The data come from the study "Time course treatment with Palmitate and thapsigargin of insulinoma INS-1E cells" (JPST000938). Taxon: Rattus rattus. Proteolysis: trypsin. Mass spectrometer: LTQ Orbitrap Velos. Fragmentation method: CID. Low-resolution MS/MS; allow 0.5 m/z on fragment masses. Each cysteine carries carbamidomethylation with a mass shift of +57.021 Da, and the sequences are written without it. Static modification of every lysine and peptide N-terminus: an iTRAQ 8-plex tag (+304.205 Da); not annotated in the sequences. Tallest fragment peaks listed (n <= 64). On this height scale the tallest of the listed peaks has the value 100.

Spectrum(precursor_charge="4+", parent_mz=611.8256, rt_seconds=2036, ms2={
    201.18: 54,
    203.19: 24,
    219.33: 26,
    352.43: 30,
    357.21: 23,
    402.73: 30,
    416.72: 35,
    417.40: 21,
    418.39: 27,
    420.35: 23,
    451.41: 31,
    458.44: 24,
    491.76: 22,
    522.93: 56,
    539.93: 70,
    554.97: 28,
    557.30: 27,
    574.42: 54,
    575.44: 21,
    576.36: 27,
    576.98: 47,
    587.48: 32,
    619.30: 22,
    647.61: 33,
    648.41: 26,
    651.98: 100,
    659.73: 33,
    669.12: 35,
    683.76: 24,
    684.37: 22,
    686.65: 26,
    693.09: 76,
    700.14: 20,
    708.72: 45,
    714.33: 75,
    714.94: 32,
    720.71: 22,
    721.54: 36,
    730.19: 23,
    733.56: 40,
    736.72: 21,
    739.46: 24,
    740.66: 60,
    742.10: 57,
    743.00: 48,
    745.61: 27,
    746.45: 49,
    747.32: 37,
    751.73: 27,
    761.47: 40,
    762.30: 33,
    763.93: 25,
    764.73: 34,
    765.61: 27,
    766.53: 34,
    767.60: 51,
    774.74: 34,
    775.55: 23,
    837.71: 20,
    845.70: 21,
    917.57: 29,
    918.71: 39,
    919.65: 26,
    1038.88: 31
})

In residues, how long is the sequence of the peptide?
Number of residues: 14.

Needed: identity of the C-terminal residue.
Arginine [R].

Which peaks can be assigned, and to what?
203.19	y3++
837.71	y4
669.12	y8++
733.56	y9++
574.42	b2
352.43	b3++
416.72	b4++
554.97	b6++
619.30	b7++
683.76	b8++
740.66	b9++
557.30	b2-NH3
575.44	b2 13C

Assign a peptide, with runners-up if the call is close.
RIEEM[Oxidation]EEELQKTER (almost certain)

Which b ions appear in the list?
b2, b3, b4, b6, b7, b8 and b9.

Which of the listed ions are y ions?
y3, y4, y8 and y9.

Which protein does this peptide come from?
MIA SH3 domain ER export factor 3 (Mia3, A0ABK0LMS4, Rattus norvegicus), residues 1638 to 1651.

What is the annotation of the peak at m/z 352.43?
m/z: 352.43 | Ion: b3++ | Description: the first 3 residues (RIE), charge 2+